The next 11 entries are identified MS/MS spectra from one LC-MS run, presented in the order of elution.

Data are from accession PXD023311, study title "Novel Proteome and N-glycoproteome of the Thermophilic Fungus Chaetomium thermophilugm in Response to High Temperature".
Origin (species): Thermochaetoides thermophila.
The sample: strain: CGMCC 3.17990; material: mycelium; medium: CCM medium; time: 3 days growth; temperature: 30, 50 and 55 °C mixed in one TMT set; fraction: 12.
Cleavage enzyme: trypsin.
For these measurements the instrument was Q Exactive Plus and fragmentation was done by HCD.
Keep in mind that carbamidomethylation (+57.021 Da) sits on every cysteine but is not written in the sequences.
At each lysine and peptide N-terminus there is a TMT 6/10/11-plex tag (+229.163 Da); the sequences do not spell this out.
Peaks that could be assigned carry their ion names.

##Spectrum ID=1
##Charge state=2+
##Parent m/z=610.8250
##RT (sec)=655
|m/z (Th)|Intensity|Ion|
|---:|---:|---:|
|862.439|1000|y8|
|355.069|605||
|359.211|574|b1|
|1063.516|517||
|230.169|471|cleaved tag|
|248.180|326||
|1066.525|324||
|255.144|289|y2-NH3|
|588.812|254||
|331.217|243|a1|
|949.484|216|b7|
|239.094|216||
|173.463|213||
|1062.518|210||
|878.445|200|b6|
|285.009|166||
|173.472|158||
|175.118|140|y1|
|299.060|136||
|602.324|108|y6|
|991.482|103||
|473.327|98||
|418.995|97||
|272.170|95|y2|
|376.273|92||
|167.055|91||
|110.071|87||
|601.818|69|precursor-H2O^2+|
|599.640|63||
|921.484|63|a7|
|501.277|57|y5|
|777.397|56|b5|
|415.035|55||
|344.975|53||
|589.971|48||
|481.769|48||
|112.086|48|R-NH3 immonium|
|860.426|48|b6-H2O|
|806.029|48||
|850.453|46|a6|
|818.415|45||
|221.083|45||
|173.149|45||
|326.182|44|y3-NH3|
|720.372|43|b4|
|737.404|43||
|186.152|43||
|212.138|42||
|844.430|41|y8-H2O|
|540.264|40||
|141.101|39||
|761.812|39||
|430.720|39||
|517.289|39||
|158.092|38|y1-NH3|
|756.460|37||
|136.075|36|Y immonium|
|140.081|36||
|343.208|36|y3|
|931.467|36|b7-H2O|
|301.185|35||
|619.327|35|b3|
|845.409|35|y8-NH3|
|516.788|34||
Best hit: EPYTGTAPR
Match confidence: high, 99%
Runners-up: none
Modified residues: only the fixed ones | Mass error: -3.7 ppm | Stretches of unproven order: P2-Y3

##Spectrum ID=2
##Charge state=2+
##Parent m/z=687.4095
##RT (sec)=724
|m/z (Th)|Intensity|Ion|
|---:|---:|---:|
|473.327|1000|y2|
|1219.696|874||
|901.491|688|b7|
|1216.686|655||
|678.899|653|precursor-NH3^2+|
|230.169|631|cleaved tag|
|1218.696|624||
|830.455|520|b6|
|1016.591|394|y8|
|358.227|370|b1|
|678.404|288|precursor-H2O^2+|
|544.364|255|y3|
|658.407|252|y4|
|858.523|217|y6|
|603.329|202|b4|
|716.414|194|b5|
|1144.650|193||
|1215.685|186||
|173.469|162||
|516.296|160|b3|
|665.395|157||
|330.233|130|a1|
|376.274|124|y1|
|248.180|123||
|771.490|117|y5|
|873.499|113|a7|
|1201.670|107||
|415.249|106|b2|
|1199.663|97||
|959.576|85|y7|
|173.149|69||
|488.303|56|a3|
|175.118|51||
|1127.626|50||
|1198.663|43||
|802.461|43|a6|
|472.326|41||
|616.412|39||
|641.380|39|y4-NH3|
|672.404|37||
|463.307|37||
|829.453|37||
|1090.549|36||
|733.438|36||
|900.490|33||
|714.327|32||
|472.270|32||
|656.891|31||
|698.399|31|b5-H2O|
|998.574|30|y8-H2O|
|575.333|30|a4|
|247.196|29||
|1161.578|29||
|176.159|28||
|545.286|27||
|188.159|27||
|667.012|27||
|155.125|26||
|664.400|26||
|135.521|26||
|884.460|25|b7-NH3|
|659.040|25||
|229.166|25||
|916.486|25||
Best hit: QGTSLNAPK
Match confidence: high, 99%
Runners-up: none
Modified residues: only the fixed ones | Mass error: -2.6 ppm | Stretches of unproven order: none

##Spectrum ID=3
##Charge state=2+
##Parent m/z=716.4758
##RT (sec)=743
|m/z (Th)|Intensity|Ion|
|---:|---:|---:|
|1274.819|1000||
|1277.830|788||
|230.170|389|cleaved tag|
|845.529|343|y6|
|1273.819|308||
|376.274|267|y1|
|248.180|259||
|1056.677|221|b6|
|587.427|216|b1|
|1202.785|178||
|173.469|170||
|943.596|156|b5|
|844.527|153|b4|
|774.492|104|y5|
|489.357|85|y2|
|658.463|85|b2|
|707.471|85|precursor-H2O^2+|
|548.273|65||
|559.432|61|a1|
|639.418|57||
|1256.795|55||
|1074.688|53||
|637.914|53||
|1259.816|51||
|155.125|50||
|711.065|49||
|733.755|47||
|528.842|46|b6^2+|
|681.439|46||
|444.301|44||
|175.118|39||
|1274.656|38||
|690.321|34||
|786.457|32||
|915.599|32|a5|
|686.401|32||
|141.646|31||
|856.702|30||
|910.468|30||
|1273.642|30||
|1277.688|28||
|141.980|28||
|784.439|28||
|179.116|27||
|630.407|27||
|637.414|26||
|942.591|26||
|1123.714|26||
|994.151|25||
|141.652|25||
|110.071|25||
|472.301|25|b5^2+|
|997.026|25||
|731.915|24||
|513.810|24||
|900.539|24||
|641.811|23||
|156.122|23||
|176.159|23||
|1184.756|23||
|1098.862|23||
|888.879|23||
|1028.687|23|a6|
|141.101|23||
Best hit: KAGEVIK
Match confidence: fairly high, 90%
Runners-up: none
Modified residues: only the fixed ones | Mass error: -4.1 ppm | Stretches of unproven order: G3-E4

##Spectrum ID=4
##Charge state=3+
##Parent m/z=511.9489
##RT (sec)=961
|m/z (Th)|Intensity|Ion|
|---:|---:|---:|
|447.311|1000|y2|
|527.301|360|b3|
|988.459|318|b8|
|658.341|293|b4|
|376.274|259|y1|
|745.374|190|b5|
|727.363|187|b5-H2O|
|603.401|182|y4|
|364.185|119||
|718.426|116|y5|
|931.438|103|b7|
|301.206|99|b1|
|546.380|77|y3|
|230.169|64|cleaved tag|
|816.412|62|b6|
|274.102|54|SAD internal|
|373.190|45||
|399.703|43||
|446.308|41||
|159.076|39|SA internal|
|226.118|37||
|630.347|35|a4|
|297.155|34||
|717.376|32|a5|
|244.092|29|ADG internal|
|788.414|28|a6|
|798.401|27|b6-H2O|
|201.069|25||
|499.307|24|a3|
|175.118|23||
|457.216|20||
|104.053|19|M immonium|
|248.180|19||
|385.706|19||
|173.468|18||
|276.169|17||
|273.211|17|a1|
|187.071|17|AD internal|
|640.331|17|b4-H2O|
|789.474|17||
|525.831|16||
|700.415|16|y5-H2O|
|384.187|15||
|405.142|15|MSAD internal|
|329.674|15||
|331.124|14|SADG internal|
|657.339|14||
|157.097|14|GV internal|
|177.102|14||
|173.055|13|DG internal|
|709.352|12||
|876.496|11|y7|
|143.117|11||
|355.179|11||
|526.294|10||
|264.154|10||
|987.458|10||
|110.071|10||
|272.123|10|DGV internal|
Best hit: APEMSADGVAK
Match confidence: high, 99%
Runners-up: none
Modified residues: only the fixed ones | Mass error: -1.7 ppm | Stretches of unproven order: P2-E3

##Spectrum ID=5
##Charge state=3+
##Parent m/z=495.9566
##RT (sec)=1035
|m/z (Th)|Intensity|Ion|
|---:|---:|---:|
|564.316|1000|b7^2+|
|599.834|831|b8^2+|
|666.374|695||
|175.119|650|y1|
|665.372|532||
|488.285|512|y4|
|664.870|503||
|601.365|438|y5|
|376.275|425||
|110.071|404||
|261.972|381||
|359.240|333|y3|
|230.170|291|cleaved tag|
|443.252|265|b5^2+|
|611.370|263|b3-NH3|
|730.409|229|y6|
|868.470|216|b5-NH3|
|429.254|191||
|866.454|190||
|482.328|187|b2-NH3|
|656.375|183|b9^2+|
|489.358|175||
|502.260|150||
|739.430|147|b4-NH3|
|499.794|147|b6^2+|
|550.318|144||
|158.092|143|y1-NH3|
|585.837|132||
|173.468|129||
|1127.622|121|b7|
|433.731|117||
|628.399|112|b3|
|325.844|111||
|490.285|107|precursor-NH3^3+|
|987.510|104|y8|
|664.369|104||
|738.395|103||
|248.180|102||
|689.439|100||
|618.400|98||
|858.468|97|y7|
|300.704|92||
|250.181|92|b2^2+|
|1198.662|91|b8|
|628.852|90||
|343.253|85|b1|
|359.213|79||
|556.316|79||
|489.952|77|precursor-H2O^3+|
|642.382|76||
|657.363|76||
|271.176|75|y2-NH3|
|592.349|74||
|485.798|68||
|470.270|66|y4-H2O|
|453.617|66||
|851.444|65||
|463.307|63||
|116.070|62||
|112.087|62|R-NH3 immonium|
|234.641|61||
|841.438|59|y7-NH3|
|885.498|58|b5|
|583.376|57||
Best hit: LREQEIEALR
Match confidence: high, 99%
Runners-up: none
Modified residues: only the fixed ones | Mass error: -2.3 ppm | Stretches of unproven order: none

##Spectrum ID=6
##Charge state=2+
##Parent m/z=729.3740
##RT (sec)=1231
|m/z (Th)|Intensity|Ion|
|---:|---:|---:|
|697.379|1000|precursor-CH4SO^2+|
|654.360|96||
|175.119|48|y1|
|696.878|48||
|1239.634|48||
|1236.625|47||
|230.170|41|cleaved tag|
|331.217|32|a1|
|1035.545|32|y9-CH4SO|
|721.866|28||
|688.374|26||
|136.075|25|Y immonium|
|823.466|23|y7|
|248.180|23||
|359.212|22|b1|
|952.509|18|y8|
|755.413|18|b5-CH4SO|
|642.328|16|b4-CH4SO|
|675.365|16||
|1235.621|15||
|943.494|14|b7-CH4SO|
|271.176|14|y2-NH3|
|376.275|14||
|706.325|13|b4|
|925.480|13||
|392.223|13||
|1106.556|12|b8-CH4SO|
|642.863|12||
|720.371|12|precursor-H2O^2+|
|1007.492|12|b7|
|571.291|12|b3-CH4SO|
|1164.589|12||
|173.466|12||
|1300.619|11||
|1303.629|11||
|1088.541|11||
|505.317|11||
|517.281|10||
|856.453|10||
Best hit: EM(+15.99)EAITSYIR
Match confidence: fairly high, 90%
Runners-up: none
Modified residues: oxidation on M2 | Mass error: -6.9 ppm | Stretches of unproven order: I5-S7, Y8-I9

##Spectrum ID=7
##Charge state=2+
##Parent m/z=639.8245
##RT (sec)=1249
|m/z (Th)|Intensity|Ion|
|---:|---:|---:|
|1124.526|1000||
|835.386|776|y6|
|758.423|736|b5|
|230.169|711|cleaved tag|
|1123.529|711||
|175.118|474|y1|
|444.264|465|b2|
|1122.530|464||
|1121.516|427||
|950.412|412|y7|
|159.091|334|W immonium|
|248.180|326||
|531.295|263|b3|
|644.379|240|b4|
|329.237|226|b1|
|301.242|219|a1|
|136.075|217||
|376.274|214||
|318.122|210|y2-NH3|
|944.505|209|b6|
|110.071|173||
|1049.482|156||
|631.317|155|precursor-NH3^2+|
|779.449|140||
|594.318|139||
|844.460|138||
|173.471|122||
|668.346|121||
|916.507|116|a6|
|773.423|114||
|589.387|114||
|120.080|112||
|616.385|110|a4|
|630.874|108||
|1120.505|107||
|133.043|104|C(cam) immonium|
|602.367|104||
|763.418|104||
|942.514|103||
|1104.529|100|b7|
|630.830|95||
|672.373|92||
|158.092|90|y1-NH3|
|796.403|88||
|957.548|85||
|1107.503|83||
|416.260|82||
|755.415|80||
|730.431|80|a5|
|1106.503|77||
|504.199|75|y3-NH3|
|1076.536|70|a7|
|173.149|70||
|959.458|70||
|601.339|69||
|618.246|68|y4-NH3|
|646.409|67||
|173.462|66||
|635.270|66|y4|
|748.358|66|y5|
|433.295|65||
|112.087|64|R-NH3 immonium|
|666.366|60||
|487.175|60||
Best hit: VDSINWCR
Match confidence: high, 99%
Runners-up: none
Modified residues: only the fixed ones | Mass error: -3.5 ppm | Stretches of unproven order: none

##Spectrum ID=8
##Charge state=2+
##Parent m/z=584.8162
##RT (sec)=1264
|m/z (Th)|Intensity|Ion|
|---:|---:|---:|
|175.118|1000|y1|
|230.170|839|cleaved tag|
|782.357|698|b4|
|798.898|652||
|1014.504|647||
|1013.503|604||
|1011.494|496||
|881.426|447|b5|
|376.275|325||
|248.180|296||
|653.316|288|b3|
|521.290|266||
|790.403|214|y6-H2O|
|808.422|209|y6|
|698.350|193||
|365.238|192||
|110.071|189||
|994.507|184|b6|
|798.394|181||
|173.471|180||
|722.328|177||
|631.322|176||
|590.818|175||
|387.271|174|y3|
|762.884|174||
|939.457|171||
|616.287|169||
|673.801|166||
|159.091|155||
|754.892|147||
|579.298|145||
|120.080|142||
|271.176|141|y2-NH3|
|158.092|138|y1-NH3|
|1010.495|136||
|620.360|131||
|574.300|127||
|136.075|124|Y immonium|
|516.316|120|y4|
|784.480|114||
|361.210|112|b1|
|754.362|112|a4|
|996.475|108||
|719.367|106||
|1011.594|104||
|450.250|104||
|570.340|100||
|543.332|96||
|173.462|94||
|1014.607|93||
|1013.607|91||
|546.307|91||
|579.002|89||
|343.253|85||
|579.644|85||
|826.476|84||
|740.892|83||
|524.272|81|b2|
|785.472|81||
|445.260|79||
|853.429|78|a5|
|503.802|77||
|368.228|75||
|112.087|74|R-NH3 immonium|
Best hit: MYEEVLR
Match confidence: high, 99%
Runners-up: none
Modified residues: only the fixed ones | Mass error: +1.5 ppm | Stretches of unproven order: none

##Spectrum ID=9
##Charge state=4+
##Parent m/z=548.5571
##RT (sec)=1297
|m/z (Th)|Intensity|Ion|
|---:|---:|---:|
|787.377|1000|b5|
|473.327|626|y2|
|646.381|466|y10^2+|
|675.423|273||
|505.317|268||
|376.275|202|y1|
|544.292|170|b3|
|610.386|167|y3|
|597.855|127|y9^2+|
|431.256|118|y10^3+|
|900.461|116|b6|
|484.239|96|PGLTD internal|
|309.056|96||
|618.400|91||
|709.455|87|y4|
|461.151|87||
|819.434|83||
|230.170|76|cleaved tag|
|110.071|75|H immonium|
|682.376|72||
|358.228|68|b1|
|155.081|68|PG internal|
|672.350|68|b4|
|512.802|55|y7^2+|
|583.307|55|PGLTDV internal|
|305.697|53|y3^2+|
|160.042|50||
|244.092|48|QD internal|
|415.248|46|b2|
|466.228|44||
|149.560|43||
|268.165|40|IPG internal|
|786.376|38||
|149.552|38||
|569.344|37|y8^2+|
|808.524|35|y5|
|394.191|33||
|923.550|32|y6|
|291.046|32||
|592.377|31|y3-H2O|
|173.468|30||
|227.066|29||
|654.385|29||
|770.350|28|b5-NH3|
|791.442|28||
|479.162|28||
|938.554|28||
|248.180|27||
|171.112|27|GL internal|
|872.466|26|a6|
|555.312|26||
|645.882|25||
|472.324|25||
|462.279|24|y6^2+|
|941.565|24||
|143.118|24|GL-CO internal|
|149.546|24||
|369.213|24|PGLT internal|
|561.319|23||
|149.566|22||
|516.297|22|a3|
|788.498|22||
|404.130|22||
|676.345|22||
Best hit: QGEQDIPGLTDVVHPK
Match confidence: high, 99%
Runners-up: none
Modified residues: only the fixed ones | Mass error: -2.6 ppm | Stretches of unproven order: none

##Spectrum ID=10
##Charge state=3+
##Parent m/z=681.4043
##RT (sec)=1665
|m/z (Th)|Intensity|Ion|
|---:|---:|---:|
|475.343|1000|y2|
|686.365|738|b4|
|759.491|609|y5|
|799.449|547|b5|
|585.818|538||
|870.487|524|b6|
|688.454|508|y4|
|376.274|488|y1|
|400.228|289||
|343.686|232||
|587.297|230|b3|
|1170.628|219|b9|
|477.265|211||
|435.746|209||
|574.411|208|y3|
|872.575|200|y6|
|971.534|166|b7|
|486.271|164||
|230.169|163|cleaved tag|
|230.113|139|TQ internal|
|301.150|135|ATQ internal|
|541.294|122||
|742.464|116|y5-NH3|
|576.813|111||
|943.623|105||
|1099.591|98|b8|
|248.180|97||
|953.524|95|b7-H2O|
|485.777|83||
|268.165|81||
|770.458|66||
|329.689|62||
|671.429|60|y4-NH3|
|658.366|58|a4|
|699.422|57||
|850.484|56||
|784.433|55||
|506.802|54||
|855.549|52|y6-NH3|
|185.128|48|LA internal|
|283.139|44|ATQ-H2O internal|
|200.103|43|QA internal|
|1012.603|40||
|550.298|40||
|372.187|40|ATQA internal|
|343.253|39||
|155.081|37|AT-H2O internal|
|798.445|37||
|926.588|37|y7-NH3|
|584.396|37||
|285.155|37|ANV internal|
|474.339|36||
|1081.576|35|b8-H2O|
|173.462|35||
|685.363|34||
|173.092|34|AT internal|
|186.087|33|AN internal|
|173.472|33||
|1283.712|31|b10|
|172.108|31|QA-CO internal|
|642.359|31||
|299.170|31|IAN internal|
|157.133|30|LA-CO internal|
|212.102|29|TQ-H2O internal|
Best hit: DQNVLATQAIANVVK
Match confidence: high, 99%
Runners-up: none
Modified residues: only the fixed ones | Mass error: -1.3 ppm | Stretches of unproven order: D1-N3

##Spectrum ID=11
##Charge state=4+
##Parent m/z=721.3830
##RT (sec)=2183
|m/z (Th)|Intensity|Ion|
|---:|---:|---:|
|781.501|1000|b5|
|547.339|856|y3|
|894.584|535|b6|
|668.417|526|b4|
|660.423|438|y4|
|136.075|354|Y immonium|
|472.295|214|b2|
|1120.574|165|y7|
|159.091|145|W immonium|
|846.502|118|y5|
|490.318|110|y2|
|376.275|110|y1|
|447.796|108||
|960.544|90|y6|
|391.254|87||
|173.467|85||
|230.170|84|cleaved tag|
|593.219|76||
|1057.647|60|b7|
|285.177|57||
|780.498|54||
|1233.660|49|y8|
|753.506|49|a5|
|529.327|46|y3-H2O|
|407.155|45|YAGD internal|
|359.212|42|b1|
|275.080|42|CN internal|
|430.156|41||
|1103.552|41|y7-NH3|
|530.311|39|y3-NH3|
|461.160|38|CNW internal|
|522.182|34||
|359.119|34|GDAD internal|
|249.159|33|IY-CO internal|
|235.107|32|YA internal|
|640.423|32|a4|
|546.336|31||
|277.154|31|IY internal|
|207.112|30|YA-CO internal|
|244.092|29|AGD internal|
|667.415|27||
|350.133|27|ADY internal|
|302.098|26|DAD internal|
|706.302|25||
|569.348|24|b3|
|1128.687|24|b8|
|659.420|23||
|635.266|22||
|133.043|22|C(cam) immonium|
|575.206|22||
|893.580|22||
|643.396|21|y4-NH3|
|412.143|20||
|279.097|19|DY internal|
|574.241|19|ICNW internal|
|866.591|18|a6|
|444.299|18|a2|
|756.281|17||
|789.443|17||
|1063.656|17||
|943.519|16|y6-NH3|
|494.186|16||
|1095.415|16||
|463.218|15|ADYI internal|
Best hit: EIPVLIYAGDADYICNWLGNK
Match confidence: high, 99%
Runners-up: none
Modified residues: only the fixed ones | Mass error: -2.1 ppm | Stretches of unproven order: G9-Y13